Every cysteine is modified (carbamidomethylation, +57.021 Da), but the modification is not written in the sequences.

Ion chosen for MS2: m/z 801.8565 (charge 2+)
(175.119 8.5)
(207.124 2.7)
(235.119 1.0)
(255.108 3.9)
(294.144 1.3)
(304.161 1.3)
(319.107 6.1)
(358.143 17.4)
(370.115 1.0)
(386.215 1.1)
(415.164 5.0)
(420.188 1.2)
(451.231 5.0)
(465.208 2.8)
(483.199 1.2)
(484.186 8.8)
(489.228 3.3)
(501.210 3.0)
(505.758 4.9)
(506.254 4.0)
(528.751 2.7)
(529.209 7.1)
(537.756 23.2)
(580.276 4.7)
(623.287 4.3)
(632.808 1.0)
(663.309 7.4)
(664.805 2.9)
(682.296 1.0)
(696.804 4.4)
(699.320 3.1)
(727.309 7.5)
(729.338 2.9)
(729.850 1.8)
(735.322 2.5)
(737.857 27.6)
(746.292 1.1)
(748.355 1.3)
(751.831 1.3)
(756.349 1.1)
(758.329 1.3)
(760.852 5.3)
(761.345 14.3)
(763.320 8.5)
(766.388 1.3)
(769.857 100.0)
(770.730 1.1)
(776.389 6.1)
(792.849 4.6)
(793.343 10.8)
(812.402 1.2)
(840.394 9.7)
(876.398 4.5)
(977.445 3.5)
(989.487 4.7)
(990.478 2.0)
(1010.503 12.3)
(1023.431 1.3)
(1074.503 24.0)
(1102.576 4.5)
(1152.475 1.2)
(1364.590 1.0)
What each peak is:
* 175.119 = y1 +R
* 304.161 = y2 +E
* 451.231 = y3 +F
* 580.276 = y4 +E
* 727.309 = y5 +M[Oxidation]
* 840.394 = y6 +L
* 977.445 = y7 +H
* 489.228 = y7(2+)
* 1074.503 = y8 +P
* 537.756 = y8(2+)
* 623.287 = y10(2+) +GN
* 696.804 = y11(2+) +M[Oxidation]
* 358.143 = b3 +[Gln->pyro-Glu]-QVM[Oxidation]
* 415.164 = b4 +G
* 529.209 = b5 +N
* 763.320 = b7 +PH
* 876.398 = b8 +L
* 1023.431 = b9 +M[Oxidation]
* 1152.475 = b10 +E
* 663.309 = y5-64
* 776.389 = y6-64
* 1010.503 = y8-64
* 505.758 = y8-64(2+)
* 528.751 = y8-18(2+)
* 664.805 = y11-64(2+)
* 294.144 = b3-64
* 465.208 = b5-64
* 699.320 = b7-64
* 746.292 = b7-17
* 812.402 = b8-64
* 1364.590 = b12-64
* 501.210 = a5
* 735.322 = a7
* 769.857 = p-64(2+)
* 792.849 = p-18(2+)
* 793.343 = p-17(2+)
* 319.107 = internal M[Oxidation]GN
Likeliest peptide: [Gln->pyro-Glu]-QVM[Oxidation]GNPHLM[Oxidation]EFER - very strong
Mods: cyclisation to pyroglutamate on the N-terminus, oxidation on M3 and oxidation on M9
Share of listed intensity explained: 77%
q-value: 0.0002
Observed mass: 1601.698 Da

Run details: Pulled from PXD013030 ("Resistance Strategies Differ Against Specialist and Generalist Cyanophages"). Conditions of this sample: organism: Synechococcus; treatment: cyanophage infection. Enzymatic digestion was performed using trypsin. Mass spectrometer Q Exactive, fragmentation HCD.